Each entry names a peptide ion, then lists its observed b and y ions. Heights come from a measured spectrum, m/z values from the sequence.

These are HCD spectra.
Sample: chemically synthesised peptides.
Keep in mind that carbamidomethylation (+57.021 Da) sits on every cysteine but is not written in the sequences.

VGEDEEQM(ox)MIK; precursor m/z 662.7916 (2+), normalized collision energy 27
BEGIN PEAKS
147.113 100 (y1)
157.097 31 (b2)
260.197 80 (y2)
286.140 23 (b3)
391.237 19 (y3)
401.167 29 (b4)
530.209 10 (b5)
538.273 27 (y4)
613.257 14 (y10 2+)
666.331 36 (y5)
795.374 45 (y6)
924.417 37 (y7)
1039.443 76 (y8)
1065.386 10 (b9)
1178.470 17 (b10)
1225.508 79 (y10)
END PEAKS

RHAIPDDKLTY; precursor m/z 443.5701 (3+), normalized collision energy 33
BEGIN PEAKS
147.587 7 (b2 2+)
182.081 16 (y1)
183.106 13 (b3 2+)
239.648 2 (b4 2+)
283.129 8 (y2)
294.167 35 (b2)
365.204 100 (b3)
403.201 2 (b7 2+)
426.211 22 (y7 2+)
478.288 41 (b4)
523.791 1 (b9 2+)
524.308 4 (y4)
639.335 5 (y5)
690.368 1 (b6)
754.362 8 (y6)
805.395 2 (b7)
851.415 11 (y7)
END PEAKS

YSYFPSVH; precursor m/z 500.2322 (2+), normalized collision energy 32
BEGIN PEAKS
156.077 76 (y1)
220.119 2 (y4 2+)
251.103 22 (b2)
255.145 16 (y2)
293.653 1 (y5 2+)
342.177 8 (y3)
414.166 3 (b3)
439.230 100 (y4)
586.298 29 (y5)
749.362 13 (y6)
836.394 15 (y7)
END PEAKS

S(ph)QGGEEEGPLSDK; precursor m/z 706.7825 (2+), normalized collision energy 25
BEGIN PEAKS
147.113 17 (y1)
262.140 25 (y2)
296.064 17 (b2)
349.172 45 (y3)
353.086 11 (b3)
502.233 71 (y9 2+)
559.309 18 (y5)
616.330 61 (y6)
623.283 9 (y12 2+)
745.373 37 (y7)
874.415 57 (y8)
1003.458 14 (y9)
1060.479 100 (y10)
1117.501 84 (y11)
END PEAKS

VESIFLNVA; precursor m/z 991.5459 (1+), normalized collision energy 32
BEGIN PEAKS
189.123 8 (y2)
229.118 67 (b2)
303.166 19 (y3)
316.150 100 (b3)
416.250 5 (y4)
429.234 46 (b4)
576.303 31 (b5)
689.387 12 (b6)
803.430 14 (b7)
902.498 19 (b8)
END PEAKS

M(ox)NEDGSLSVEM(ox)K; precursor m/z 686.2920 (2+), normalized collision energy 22
BEGIN PEAKS
147.113 14 (y1)
262.086 83 (b2)
294.148 42 (y2)
391.128 68 (b3)
423.191 73 (y3)
506.155 47 (b4)
522.259 40 (y4)
555.753 1 (y10 2+)
563.177 11 (b5)
609.291 100 (y5)
612.774 1 (y11 2+)
650.209 13 (b6)
722.375 41 (y6)
763.293 23 (b7)
809.407 23 (y7)
850.325 11 (b8)
866.429 67 (y8)
949.393 13 (b9)
981.456 94 (y9)
1078.436 13 (b10)
1110.498 53 (y10)
1224.541 11 (y11)
END PEAKS

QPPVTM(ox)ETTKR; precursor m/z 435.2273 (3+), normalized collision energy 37
BEGIN PEAKS
175.119 88 (y1)
253.158 8 (y4 2+)
303.214 19 (y2)
323.171 6 (b3)
391.197 16 (y6 2+)
404.262 41 (y3)
441.721 44 (y7 2+)
491.255 11 (y8 2+)
505.309 91 (y4)
539.782 22 (y9 2+)
588.308 6 (y10 2+)
634.352 100 (y5)
781.387 23 (y6)
882.435 48 (y7)
981.503 9 (y8)
END PEAKS

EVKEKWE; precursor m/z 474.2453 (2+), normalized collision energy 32
BEGIN PEAKS
148.060 69 (y1)
229.118 13 (b2)
334.140 51 (y2)
360.190 51 (y5 2+)
400.719 32 (b6 2+)
409.724 27 (y6 2+)
462.235 43 (y3)
486.256 10 (b4)
591.277 43 (y4)
614.351 10 (b5)
719.372 100 (y5)
800.430 5 (b6)
818.441 9 (y6)
END PEAKS

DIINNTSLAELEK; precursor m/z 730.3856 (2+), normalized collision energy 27
BEGIN PEAKS
147.113 7 (y1)
229.118 73 (b2)
276.155 8 (y2)
342.202 17 (b3)
389.239 12 (y3)
456.245 3 (b4)
518.282 12 (y4)
559.788 4 (y10 2+)
570.288 4 (b5)
589.319 21 (y5)
616.330 17 (y11 2+)
671.336 6 (b6)
702.403 14 (y6)
789.435 43 (y7)
890.483 35 (y8)
1004.526 48 (y9)
1118.569 100 (y10)
1231.653 29 (y11)
END PEAKS

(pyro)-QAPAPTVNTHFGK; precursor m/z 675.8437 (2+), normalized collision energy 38
BEGIN PEAKS
147.113 7 (y1)
183.076 4 (b2)
204.134 21 (y2)
280.129 100 (b3)
351.166 8 (b4)
351.203 27 (y3)
401.714 1 (y7 2+)
488.262 24 (y4)
500.764 21 (y9 2+)
536.283 2 (y10 2+)
549.267 2 (b6)
589.309 12 (y5)
703.352 17 (y6)
802.421 16 (y7)
903.468 16 (y8)
1000.521 20 (y9)
1071.558 4 (y10)
END PEAKS

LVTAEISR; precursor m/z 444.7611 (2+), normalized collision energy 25
BEGIN PEAKS
213.160 24 (b2)
262.151 1 (y2)
314.207 3 (b3)
338.685 5 (y6 2+)
375.235 4 (y3)
504.278 11 (y4)
575.315 12 (y5)
676.362 100 (y6)
775.431 6 (y7)
END PEAKS